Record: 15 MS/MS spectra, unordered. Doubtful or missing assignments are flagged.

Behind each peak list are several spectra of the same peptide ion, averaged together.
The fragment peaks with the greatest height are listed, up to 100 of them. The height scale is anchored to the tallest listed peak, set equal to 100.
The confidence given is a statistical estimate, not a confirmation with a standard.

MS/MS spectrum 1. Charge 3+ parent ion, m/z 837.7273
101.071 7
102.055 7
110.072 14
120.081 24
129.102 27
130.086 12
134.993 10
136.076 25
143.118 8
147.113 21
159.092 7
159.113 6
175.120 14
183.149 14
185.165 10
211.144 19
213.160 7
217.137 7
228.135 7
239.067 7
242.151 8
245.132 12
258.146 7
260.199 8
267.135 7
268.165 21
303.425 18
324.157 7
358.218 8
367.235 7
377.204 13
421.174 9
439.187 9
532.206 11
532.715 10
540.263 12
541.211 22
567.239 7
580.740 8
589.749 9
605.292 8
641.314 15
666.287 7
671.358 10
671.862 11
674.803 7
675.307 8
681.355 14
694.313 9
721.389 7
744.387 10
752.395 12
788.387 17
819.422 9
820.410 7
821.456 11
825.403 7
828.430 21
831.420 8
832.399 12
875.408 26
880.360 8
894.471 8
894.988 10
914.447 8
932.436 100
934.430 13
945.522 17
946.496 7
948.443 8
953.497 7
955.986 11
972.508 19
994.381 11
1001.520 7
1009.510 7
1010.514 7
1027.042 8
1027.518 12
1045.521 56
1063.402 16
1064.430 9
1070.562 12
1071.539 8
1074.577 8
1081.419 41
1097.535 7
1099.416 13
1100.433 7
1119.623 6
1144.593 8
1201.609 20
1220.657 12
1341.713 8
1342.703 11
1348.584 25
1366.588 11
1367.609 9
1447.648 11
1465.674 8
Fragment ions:
147.113 y1
377.204 y3
540.263 y4
641.314 y5
788.387 y6
875.408 y7
932.436 y8
1045.521 y9
1144.593 y10
1201.609 y11
828.430 y15++
1100.433 b8
1367.609 b11
129.102 y1-H2O
130.086 y1-NH3
258.146 y2-H2O
1027.518 y9-H2O
819.422 y15-H2O++
268.165 int. PLG
367.235 int. PLGV
102.055 imm(E)
120.081 imm(F)
136.076 imm(Y)
Peptide call: YRYEEDNS[+43.0058]PLGVIGSFTYTEK (99%)
Order taken from the database: Y1-D6, N7-S8, P9-L10, T19-E20

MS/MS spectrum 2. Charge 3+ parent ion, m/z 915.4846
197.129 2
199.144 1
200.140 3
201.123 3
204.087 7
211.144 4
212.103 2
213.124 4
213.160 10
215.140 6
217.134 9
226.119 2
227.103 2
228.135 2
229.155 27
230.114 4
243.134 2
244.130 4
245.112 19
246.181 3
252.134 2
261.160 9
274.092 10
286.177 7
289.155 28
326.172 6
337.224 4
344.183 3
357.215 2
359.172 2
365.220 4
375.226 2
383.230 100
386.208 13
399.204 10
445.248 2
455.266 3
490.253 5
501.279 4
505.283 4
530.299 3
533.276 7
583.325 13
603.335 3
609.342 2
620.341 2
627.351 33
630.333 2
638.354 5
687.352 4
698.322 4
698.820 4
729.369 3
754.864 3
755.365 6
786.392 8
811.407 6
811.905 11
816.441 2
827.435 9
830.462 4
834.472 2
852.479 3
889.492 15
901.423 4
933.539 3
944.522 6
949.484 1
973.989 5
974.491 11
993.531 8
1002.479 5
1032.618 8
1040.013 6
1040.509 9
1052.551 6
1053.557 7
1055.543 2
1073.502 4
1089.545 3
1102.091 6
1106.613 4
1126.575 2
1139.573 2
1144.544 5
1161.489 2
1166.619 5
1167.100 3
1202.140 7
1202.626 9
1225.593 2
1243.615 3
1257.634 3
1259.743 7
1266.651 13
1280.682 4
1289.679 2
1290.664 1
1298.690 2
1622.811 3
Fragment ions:
246.181 y2
375.226 y3
490.253 y4
603.335 y5
830.462 y7
993.531 y8
1106.613 y9
944.522 y15++
1102.091 y18++
1166.619 y19++
1202.140 y20++
1266.651 y21++
213.160 b2
1289.679 b11
229.155 y2-NH3
357.215 y3-H2O
638.354 y11-NH3++
1257.634 y21-H2O++
811.407 b14-NH3++
949.484 b16-NH3++
1290.664 b22-H2O++
811.905 b14-NH3++ M+1
1202.626 y20++ M+1
Peptide call: VIEAESLDLRYYSVIYNLIDEVK (99%)
Order taken from the database: V1-I2, S6-D8, L9-Y11, Y12-V14, N17-L18, V22-K23

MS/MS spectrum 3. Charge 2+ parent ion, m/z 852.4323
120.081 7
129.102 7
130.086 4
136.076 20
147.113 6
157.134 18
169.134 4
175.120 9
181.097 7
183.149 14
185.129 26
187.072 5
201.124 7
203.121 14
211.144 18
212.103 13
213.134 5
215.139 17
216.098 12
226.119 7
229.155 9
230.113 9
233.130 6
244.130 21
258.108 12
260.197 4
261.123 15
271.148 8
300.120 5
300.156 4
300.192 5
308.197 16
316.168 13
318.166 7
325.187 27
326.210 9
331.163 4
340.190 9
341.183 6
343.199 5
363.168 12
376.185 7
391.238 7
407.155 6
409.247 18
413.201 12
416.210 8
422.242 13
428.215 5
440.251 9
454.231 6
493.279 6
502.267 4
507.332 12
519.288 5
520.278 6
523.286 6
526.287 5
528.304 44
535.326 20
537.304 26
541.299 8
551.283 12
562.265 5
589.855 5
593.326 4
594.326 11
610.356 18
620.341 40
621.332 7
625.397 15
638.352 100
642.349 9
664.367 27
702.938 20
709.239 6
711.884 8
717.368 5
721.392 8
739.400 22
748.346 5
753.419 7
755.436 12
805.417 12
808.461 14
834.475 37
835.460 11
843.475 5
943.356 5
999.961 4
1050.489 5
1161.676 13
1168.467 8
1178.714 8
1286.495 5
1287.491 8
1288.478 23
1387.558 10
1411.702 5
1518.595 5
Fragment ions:
147.113 y1
562.265 y4
748.346 y5
201.124 b2
129.102 y1-H2O
130.086 y1-NH3
244.130 y2-H2O
136.076 imm(Y)
Peptide call: VTIGLNNMIWHYDK (90%)
Order taken from the database: V1-T2, I3-I9, H11-D13

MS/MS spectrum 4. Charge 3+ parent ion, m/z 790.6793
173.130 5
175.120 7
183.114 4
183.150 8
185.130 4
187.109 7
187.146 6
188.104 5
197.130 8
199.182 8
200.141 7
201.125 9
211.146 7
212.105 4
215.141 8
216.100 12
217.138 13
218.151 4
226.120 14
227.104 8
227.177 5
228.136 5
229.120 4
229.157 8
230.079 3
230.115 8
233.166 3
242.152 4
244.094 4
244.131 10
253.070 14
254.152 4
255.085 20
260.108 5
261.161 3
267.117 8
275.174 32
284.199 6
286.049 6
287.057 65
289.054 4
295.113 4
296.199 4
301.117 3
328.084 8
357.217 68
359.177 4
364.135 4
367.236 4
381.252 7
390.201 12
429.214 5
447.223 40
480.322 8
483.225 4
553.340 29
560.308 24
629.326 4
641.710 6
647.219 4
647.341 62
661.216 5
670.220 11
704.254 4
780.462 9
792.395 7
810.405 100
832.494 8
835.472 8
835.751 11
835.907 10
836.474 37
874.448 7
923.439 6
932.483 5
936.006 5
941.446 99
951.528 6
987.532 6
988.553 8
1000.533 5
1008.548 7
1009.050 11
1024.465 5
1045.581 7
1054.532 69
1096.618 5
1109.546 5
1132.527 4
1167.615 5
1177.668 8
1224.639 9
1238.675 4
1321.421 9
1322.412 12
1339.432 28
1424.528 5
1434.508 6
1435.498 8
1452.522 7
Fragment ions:
218.151 y2
275.174 y3
390.201 y4
447.223 y5
560.308 y6
647.341 y7
810.405 y8
941.446 y9
1054.532 y10
1167.615 y11
1224.639 y12
216.100 b2
200.141 y2-H2O
201.125 y2-NH3
429.214 y5-H2O
629.326 y7-H2O
792.395 y8-H2O
923.439 y9-H2O
188.104 a2
187.109 int. SV
199.182 int. LL-CO
226.120 int. SVG-H2O
227.177 int. LL
230.079 int. GDG
244.094 int. DGA
244.131 int. SVG
260.108 int. VGC
267.117 int. MY-CO
284.199 int. GLL
295.113 int. MY
301.117 int. GDGA
Peptide call: NTC[+57.0215]TYC[+57.0215]SVGCGLLMYSLGDGAK (99%)
Order taken from the database: N1-T2, C3-C10, A21-K22

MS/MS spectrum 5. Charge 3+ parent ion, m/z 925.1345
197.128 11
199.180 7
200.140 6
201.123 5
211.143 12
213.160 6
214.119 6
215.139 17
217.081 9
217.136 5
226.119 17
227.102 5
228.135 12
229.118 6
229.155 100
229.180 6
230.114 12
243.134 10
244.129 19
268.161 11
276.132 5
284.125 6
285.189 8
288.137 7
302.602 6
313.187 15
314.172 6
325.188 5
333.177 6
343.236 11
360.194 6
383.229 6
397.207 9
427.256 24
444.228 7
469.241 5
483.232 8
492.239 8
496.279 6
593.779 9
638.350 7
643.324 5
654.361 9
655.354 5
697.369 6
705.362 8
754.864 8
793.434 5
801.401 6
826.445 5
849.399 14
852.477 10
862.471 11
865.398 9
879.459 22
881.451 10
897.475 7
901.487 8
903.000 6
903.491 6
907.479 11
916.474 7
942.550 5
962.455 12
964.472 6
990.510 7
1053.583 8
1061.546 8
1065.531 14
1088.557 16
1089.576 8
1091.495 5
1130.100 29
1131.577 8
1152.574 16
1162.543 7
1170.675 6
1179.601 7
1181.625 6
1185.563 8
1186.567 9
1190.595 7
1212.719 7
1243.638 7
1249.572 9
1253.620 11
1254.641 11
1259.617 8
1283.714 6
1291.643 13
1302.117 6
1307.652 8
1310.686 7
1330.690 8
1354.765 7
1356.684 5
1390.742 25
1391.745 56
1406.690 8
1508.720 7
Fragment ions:
333.177 y3
705.362 y6
962.455 y8
1091.495 y9
1162.543 y10
1249.572 y11
1330.690 y24++
229.118 b2
655.354 b6
1053.583 b9
1181.625 b11
1310.686 b12
200.140 y2-H2O
793.434 b7-H2O
697.369 b13-H2O++
897.475 b17-H2O++
201.123 a2
Peptide call: LDALLERLEAGETLSAEEQSWVDAK (90%)
Order taken from the database: A3-E6, R7-E9, A10-G11, T13-L14, E18-Q19, S20-V22, D23-K25

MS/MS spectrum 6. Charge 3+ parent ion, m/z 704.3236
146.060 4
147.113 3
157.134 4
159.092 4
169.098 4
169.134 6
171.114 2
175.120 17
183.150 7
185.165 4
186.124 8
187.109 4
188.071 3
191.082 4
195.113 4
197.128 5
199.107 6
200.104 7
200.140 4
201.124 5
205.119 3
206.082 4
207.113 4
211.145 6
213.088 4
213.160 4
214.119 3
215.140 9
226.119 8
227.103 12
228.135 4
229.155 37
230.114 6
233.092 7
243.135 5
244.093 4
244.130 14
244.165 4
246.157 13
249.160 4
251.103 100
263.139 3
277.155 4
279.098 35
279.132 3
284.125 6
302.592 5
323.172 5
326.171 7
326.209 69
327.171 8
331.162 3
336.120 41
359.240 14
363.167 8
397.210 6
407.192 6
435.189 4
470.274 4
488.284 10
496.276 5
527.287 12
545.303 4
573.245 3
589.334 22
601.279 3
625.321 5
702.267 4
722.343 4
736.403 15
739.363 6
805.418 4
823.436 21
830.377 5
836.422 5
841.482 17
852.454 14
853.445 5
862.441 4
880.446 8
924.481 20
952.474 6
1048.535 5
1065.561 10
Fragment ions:
175.120 y1
246.157 y2
359.240 y3
488.284 y4
589.334 y5
736.403 y6
823.436 y7
924.481 y8
279.098 b2
336.120 b3
435.189 b4
470.274 y4-H2O
805.418 y7-H2O
830.377 y15-NH3++
251.103 a2
407.192 a4
214.119 int. GVG
226.119 int. VGS-H2O
244.130 int. VGS
Peptide call: DYGVGSDVY[+44.9851]SVTSFTELAR (99%)
Order taken from the database: D1-Y2, G5-V11

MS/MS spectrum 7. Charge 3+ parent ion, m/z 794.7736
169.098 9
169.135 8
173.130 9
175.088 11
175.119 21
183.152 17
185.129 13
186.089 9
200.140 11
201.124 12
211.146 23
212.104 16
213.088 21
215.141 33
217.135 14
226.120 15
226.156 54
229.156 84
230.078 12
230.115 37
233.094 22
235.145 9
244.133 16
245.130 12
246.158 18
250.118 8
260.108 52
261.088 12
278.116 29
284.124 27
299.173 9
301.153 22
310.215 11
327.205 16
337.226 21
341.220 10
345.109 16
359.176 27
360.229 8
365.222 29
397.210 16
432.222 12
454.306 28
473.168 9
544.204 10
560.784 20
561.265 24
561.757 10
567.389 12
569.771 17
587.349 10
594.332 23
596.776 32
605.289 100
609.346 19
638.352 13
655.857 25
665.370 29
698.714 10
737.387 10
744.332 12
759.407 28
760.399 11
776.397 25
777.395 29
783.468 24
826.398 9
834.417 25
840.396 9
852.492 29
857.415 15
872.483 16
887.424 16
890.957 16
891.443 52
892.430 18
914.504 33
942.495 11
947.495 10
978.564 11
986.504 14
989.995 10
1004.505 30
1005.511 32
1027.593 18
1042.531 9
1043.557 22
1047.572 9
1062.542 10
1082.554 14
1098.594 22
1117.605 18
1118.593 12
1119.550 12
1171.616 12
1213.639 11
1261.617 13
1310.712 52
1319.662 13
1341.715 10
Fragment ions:
360.229 y3
587.349 y5
759.407 y7
872.483 y8
260.108 b2
359.176 b3
1118.593 b21++
229.156 y2-NH3
942.495 y9-NH3
834.417 y16-NH3++
890.957 y17-NH3++
947.495 y18-NH3++
1117.605 y21-NH3++
760.399 y7 M+1
Peptide call: MQVILLDK[+27.9949]VANLGSLGDQVNVK (40%); or MQVILLDKVANLGS[+27.9949]LGDQVNVK (40%); or MQVILLDKVANLGSLGDQVNVK[+27.9949] (10%)
These differ only in where the modification sits.

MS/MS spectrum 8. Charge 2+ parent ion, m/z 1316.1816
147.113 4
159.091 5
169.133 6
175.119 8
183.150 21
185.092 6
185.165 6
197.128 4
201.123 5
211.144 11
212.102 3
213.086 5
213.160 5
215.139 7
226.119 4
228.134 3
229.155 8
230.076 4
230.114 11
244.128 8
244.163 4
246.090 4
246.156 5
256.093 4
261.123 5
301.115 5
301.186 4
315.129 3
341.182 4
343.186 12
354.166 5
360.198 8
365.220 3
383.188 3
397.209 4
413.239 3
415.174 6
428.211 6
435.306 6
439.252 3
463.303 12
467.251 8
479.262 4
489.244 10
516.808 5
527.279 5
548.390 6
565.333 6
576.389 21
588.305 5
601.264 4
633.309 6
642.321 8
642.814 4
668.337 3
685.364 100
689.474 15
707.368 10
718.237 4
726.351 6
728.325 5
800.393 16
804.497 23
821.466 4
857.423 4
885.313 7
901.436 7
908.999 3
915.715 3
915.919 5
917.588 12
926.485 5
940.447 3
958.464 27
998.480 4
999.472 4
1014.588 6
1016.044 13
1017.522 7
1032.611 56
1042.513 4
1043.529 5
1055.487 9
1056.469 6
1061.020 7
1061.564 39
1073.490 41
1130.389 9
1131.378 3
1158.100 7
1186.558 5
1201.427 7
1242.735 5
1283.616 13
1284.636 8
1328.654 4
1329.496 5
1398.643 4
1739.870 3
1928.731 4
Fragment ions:
175.119 y1
246.156 y2
360.198 y3
489.244 y4
588.305 y5
685.364 y6
800.393 y7
901.436 y8
958.464 y9
1073.490 y10
1186.558 y11
1283.616 y12
642.321 y12++
1398.643 y13
1739.870 y16
1158.100 y21++
668.337 y6-NH3
940.447 y9-H2O
1055.487 y10-H2O
1056.469 y10-NH3
633.309 y12-H2O++
1043.529 y19-NH3++
315.129 int. ENA
383.188 int. PIDG
439.252 int. IDPI
463.303 int. VLLH
479.262 int. HLID
642.814 y12++ M+1
1284.636 y12 M+1
Peptide call: C[+57.0215]RVLLHLIDIDPIDGTDPVENAR (99%)
Order taken from the database: C1-R2, V3-L7, I8-I10

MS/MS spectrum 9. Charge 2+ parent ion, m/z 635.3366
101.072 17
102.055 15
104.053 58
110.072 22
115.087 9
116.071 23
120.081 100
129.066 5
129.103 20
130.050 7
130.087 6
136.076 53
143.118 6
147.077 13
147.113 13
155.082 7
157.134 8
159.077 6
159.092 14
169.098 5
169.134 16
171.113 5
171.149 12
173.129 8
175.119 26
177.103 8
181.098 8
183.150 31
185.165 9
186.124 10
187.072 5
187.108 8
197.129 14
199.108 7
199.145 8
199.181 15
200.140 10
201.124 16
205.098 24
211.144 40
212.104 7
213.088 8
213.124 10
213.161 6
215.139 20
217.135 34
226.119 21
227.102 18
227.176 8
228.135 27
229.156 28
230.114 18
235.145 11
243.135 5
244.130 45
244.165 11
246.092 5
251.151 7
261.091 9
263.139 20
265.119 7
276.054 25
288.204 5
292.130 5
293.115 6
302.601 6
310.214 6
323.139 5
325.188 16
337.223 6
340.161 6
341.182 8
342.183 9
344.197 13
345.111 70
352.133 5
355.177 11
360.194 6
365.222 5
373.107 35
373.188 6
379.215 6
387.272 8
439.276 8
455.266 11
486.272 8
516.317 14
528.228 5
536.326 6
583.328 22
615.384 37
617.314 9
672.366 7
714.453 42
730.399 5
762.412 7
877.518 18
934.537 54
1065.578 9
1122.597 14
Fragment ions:
175.119 y1
288.204 y2
387.272 y3
516.317 y4
615.384 y5
714.453 y6
877.518 y7
934.537 y8
1065.578 y9
1122.597 y10
205.098 b2
177.103 a2
246.092 int. GMG
352.133 int. MGY
102.055 imm(E)
104.053 imm(M)
120.081 imm(F)
136.076 imm(Y)
Peptide call: FGMGYVVEVIR (99%)
Order taken from the database: none

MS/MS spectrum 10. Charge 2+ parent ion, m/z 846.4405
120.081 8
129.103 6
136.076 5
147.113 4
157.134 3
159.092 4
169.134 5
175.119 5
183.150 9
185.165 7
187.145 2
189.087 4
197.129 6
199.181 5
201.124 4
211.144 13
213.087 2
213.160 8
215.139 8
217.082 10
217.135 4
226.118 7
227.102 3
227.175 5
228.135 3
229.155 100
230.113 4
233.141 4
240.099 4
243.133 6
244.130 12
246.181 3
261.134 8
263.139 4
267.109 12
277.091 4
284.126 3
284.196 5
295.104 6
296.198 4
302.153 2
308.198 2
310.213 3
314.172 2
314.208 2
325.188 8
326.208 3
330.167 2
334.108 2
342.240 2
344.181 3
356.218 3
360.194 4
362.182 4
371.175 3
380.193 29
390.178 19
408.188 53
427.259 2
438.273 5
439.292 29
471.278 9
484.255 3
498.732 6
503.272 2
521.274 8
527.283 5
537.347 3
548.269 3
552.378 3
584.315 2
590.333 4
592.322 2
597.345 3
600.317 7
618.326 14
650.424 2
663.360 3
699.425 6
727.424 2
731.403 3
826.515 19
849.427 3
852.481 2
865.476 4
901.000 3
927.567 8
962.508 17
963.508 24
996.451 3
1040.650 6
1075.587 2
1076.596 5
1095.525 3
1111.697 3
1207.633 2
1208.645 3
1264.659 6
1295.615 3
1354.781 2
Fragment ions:
147.113 y1
1295.615 y11
213.160 b2
284.196 b3
129.103 y1-H2O
600.317 y5-NH3
185.165 a2
120.081 imm(F)
Peptide call: VLALDTAEFDLEDLK (90%)
Order taken from the database: V1-L2, D5-L14

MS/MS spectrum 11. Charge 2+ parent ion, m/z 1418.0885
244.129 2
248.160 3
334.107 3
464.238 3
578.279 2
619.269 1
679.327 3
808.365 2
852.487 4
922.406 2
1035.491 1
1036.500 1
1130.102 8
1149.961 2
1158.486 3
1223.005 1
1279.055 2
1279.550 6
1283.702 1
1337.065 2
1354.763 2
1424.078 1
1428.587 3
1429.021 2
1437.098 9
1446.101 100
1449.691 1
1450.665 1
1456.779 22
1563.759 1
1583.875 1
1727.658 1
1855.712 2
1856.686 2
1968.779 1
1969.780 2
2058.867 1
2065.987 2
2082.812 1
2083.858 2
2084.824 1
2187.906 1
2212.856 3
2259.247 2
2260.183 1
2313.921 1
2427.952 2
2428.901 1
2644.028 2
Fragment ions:
248.160 y2
464.238 y4
578.279 y5
679.327 y6
808.365 y7
922.406 y8
1035.491 y9
1449.691 y12
334.107 b3
1036.500 y9 M+1
Peptide call: SMDLEQEC[+79.9663]EQLREELNETNSETK (90%)
Order taken from the database: S1-D3, L4-L11, R12-E14, S20-E21, T22-K23

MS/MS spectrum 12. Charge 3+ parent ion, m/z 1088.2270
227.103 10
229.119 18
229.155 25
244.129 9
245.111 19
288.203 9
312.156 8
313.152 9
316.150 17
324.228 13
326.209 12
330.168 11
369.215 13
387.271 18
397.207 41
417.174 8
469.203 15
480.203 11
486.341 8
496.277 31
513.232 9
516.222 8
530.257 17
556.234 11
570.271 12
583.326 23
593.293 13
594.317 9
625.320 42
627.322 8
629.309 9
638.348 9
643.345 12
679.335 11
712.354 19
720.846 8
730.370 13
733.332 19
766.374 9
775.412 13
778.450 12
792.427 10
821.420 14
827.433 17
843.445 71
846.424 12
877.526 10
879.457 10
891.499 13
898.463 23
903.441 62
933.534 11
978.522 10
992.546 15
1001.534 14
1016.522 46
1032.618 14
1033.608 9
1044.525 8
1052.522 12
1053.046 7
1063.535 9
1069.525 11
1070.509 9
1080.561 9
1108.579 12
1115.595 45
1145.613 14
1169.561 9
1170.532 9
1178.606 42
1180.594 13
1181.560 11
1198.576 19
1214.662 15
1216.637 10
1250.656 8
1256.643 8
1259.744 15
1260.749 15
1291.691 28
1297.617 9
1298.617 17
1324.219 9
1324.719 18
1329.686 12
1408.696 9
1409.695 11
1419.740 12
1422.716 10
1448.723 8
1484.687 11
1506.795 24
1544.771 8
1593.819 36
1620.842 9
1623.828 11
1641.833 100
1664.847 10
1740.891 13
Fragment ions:
570.271 y4
733.332 y5
846.424 y6
903.441 y7
1016.522 y8
1115.595 y9
1214.662 y10
1329.686 y11
1544.771 y13
1641.833 y14
821.420 y14++
1740.891 y15
417.174 b4
530.257 b5
643.345 b6
730.370 b7
827.433 b8
898.463 b9
1070.509 b11
1409.695 b14
1623.828 y14-H2O
513.232 b5-NH3
712.354 b7-H2O
1181.560 b12-H2O
313.152 int. PSQ
324.228 int. PII
369.215 int. LSPA
397.207 int. GEPI
Peptide call: STNNILSPAN[+0.9840]GEPIIVPSQDVVLGLYYMTR (99%)
Order taken from the database: S1-N4, N10-G11, E12-I14, S18-Q19, Y27-R30

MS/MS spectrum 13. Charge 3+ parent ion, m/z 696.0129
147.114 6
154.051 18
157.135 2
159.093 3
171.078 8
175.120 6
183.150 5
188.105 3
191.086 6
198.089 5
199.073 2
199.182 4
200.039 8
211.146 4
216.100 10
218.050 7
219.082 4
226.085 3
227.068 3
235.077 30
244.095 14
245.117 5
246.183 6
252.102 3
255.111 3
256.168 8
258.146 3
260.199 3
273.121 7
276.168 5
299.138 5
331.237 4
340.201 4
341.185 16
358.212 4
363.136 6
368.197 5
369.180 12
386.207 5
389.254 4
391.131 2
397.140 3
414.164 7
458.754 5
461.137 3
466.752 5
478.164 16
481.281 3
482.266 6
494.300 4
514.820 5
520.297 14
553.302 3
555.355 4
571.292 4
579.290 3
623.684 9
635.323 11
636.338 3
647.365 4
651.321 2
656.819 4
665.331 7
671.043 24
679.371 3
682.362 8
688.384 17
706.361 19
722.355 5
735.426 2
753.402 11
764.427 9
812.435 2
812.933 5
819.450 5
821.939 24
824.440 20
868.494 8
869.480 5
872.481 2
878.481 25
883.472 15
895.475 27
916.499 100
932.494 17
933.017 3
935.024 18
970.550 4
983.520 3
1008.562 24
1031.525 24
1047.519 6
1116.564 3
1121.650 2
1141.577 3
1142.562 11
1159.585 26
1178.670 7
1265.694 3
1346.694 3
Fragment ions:
147.114 y1
260.199 y2
331.237 y3
494.300 y4
682.362 y6
753.402 y7
824.440 y8
895.475 y9
1008.562 y10
1121.650 y11
1178.670 y12
1265.694 y13
219.082 b2
665.331 y6-NH3
688.384 y14-H2O++
722.355 b16-H2O++
191.086 a2
Peptide call: M[+15.9949]AGGGM[+15.9949]RQSGILAAAGMYALK (99%)
Order taken from the database: M1-A2, G3-Q8, G16-M17

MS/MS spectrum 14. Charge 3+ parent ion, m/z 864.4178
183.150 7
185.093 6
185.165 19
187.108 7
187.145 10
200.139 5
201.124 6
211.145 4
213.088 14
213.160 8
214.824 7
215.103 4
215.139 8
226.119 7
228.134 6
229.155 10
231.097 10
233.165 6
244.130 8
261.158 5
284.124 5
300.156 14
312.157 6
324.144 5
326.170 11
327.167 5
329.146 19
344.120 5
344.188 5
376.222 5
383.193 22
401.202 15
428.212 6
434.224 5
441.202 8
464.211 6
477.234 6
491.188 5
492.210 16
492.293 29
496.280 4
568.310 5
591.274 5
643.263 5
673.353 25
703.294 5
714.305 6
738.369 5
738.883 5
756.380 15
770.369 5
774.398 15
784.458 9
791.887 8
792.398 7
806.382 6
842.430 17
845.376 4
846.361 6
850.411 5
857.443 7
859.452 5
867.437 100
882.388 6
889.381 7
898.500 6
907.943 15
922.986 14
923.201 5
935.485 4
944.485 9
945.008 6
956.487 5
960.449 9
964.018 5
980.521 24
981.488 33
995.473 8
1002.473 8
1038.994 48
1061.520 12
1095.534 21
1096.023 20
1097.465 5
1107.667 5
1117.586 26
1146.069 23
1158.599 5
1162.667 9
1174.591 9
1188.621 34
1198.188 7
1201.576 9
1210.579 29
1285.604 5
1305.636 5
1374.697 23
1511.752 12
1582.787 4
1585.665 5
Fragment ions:
492.293 y4
770.369 y6
867.437 y7
434.224 y7++
980.521 y8
1117.586 y9
1188.621 y10
1374.697 y11
1511.752 y12
756.380 y12++
1582.787 y13
791.887 y13++
842.430 y14++
907.943 y15++
1096.023 y18++
300.156 b3
401.202 b4
806.382 b14++
850.411 y7-NH3
383.193 b4-H2O
496.280 b5-H2O
792.398 y13++ M+1
Peptide call: AVETIDF[+0.9840]MTAHWAHLPYDFLGR (99%)
Order taken from the database: A1-E3, I5-F7, Y17-D18, F19-R22

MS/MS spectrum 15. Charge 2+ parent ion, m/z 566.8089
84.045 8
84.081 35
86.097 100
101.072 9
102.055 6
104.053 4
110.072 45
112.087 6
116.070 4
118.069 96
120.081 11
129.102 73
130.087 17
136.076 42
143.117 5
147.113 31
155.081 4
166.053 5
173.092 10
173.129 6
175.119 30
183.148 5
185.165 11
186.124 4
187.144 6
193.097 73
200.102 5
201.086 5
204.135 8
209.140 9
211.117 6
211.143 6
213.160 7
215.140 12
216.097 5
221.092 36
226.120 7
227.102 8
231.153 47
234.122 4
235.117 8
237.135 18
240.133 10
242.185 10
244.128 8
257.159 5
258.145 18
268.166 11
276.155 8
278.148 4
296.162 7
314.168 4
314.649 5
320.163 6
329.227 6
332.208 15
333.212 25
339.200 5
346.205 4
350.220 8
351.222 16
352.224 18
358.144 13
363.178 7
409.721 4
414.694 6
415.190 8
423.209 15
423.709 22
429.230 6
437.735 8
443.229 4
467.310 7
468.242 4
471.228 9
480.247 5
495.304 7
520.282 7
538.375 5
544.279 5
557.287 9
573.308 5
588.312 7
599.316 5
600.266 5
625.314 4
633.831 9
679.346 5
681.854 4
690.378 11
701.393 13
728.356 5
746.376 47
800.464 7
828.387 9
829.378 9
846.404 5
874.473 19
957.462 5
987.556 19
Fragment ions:
147.113 y1
276.155 y2
520.282 y4
746.376 y6
874.473 y7
437.735 y7++
987.556 y8
129.102 y1-H2O
130.087 y1-NH3
258.145 y2-H2O
118.069 a1
231.153 a2
358.144 int. PEM
471.228 int. PEMI
600.266 int. PEMIE
84.045 imm(E-H2O)
84.081 imm(K-NH3)
86.097 imm(L/I)
102.055 imm(E)
104.053 imm(M)
Peptide call: [+14.0157]-MLKPEMIEK (99%)
Order taken from the database: P4-E5, M6-I7

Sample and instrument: Sample from Escherichia coli. MS2 fragmentation method: HCD.